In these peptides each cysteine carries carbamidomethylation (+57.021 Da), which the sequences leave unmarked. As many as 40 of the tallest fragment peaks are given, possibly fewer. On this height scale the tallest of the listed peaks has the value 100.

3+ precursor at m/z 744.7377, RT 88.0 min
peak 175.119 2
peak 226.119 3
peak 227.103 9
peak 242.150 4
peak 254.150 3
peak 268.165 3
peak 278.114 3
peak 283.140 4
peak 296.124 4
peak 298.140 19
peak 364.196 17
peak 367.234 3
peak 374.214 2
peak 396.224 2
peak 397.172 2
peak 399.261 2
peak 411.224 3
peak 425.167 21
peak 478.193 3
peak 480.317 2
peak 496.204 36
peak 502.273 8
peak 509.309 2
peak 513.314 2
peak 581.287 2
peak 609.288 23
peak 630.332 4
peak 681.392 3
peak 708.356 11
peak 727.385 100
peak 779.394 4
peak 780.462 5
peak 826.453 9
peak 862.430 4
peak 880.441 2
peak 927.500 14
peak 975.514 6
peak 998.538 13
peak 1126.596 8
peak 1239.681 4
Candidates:
1) [Gln->pyro-Glu]-QSPEALVATILQATVPQGAGAAR [0.99]
Elemental formula: C97H162N28O32; Precursor mass error: +0.1 ppm; From protein: Gluconokinase (gntK, Q0KCF1); Observed mass: 2231.191 Da; Residues the ladder does not order: Q1-P3, G18-A19, G20-A22
Matched peaks:
y1+	175.119
internal PQ	226.119
internal PE	227.103
internal LQ	242.150
b3-H2O+	278.114
internal PQG	283.140
b3+	296.124
internal PEA	298.140
y8++	364.196
y4+	374.214
a4+	397.172
internal ATIL	399.261
internal PEAL	411.224
b4+	425.167
b5-H2O+	478.193
b5+	496.204
y6+	502.273
b6+	609.288
y7+	630.332
b7+	708.356
y8+	727.385
b8+	779.394
y9+	826.453
b9-H2O+	862.430
b9+	880.441
y10+	927.500
b10-H2O+	975.514
y11+	998.538
y12+	1126.596
y13+	1239.681

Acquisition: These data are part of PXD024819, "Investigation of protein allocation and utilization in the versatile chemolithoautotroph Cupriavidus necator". Origin (species): Cupriavidus necator H16. Bead-beating lysis in urea/TEAB, DTT reduction, chloroacetamide alkylation, Lys-C and trypsin digestion, SPE cleanup; nanoLC C18 (50 cm) 90 min gradient on Q Exactive HF, data-dependent top-8 acquisition, label-free. Sample details: strain: H16 (DSM 428); genome: GCA_000009285.2; material: whole cells; setting: chemostat steady state; medium: minimal medium, ammonium limitation (fructose carbon source); dilution rate: 0.20 per hour. Cleavage enzyme: trypsin. Mass spectrometer: Q Exactive HF. Fragmentation method: HCD.